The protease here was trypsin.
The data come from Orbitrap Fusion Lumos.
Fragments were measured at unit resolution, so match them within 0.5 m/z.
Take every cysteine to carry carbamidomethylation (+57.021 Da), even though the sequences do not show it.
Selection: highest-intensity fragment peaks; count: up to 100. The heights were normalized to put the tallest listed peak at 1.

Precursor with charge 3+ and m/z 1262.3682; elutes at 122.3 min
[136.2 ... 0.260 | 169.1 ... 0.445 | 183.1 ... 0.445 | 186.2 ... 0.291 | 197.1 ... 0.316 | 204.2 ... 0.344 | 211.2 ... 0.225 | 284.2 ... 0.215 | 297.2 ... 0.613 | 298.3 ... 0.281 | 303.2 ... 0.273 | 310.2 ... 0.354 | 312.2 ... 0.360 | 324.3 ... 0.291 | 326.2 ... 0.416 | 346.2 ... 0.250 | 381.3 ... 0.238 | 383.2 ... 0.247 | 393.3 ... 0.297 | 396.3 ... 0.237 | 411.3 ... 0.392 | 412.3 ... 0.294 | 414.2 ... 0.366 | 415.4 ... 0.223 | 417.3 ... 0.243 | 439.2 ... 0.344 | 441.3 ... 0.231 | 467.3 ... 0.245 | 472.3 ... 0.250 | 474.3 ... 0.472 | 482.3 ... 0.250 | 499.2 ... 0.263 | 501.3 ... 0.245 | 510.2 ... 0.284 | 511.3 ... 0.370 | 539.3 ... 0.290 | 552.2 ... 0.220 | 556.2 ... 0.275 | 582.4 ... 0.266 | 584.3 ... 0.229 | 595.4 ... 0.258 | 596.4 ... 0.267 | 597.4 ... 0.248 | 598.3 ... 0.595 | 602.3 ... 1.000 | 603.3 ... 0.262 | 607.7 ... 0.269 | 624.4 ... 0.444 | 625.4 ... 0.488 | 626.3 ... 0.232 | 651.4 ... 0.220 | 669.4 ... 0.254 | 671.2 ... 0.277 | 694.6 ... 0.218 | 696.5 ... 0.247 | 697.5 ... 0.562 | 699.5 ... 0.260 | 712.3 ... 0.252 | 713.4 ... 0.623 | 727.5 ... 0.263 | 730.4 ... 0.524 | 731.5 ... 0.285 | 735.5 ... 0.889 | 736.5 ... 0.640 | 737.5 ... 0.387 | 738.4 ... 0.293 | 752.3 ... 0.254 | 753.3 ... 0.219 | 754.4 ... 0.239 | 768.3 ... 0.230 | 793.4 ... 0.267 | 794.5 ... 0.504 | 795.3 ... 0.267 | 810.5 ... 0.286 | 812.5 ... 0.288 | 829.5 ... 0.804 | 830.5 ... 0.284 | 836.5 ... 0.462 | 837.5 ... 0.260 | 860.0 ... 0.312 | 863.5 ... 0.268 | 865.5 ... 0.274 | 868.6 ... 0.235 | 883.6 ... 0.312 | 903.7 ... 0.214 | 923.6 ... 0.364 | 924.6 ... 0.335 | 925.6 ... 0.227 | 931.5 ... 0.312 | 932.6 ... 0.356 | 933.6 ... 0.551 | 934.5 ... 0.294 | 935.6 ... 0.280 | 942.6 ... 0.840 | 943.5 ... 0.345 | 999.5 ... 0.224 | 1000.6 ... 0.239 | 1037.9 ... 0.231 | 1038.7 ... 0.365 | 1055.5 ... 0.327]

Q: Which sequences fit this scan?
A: GKIDPILVSDPAQVATMLAPVLTGNDLILVQGAGNVGK (0.99)

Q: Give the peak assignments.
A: y7 = 602.3; y10 = 942.6; y9 = 829.5; y8 = 730.4; y5 = 474.3; b8 = 836.5; b6 = 624.4; b5 = 511.3; b4 = 414.2; b9 = 923.6; y10 13C = 943.5; y2 = 204.2; y11 = 1055.5; b2 or y2-H2O = 186.2; y9-NH3 = 812.5; y8 13C = 731.5; y9 13C = 830.5; y3 = 303.2; a6 = 596.4; y7 13C = 603.3; y14++ = 699.5; b8 13C = 837.5; y4 = 417.3; b4-H2O = 396.3

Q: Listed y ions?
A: y2, y3, y4, y5, y7, y8, y9, y10, y11 and y14.